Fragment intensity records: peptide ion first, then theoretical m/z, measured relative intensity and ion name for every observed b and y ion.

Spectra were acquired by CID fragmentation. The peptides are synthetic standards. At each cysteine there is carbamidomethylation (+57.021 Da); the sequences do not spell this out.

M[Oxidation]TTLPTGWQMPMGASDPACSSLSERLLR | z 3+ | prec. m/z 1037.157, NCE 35
#1 (463.22 0.010) "b4"
#2 (530.81 0.010) "y9^2"
#3 (557.39 0.010) "y4"
#4 (610.82 0.010) "y10^2"
#5 (646.34 0.010) "y11^2"
#6 (686.43 0.020) "y5"
#7 (694.87 0.150) "y12^2"
#8 (773.46 0.020) "y6"
#9 (795.90 0.030) "y14^2"
#10 (831.42 0.020) "y15^2"
#11 (859.93 0.040) "y16^2"
#12 (886.55 0.020) "y7"
#13 (904.42 0.030) "b8"
#14 (925.45 0.030) "y17^2"
#15 (973.58 0.200) "y8"
#16 (1103.52 0.080) "y20^2"
#17 (1163.52 0.040) "b10"
#18 (1196.56 0.050) "y21^2"
#19 (1225.07 0.030) "y22^2"
#20 (1260.58 0.030) "b11"
#21 (1275.60 0.020) "y23^2"
#22 (1291.68 0.020) "y11"
#23 (1324.12 1.000) "y24^2"
#24 (1355.09 0.010) "b25^2"
#25 (1380.67 0.100) "y25^2"
#26 (1388.73 0.050) "y12"
#27 (1411.63 0.010) "b26^2"
#28 (1431.19 0.080) "y26^2"
#29 (1468.18 0.020) "b27^2"
#30 (1481.71 0.020) "y27^2"
#31 (1721.73 0.010) "b16"

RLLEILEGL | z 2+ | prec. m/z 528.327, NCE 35
#1 (189.12 0.360) "y2"
#2 (270.19 0.080) "b2"
#3 (318.17 0.130) "y3"
#4 (369.75 0.200) "b6^2"
#5 (383.28 0.040) "b3"
#6 (431.25 0.250) "y4"
#7 (434.27 0.140) "b7^2"
#8 (462.78 0.600) "b8^2"
#9 (512.32 0.050) "b4"
#10 (625.40 0.410) "b5"
#11 (673.38 0.020) "y6"
#12 (738.49 0.560) "b6"
#13 (786.46 0.110) "y7"
#14 (867.53 1.000) "b7"
#15 (924.55 0.330) "b8"

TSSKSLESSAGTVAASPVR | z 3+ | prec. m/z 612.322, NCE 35
#1 (350.21 0.010) "y7^2"
#2 (371.24 0.210) "y3"
#3 (404.21 0.020) "b4"
#4 (429.25 0.010) "y9^2"
#5 (458.27 0.430) "y4"
#6 (489.74 0.040) "b10^2"
#7 (491.25 0.020) "b5"
#8 (518.25 0.020) "b11^2"
#9 (529.31 0.400) "y5"
#10 (568.78 0.130) "b12^2"
#11 (600.35 1.000) "y6"
#12 (604.33 0.040) "b6"
#13 (618.31 0.020) "b13^2"
#14 (653.83 0.320) "b14^2"
#15 (672.86 0.020) "y14^2"
#16 (689.35 0.350) "b15^2"
#17 (699.41 0.100) "y7"
#18 (716.38 0.010) "y15^2"
#19 (732.86 0.110) "b16^2"
#20 (733.37 0.250) "b7"
#21 (780.42 0.020) "y16^2"
#22 (781.39 0.020) "b17^2"
#23 (800.46 0.020) "y8"
#24 (820.40 0.040) "b8"
#25 (830.92 0.030) "b18^2"
#26 (857.48 0.040) "y9"
#27 (907.44 0.030) "b9"
#28 (978.47 0.040) "b10"
#29 (1035.50 0.010) "b11"
#30 (1136.54 0.020) "b12"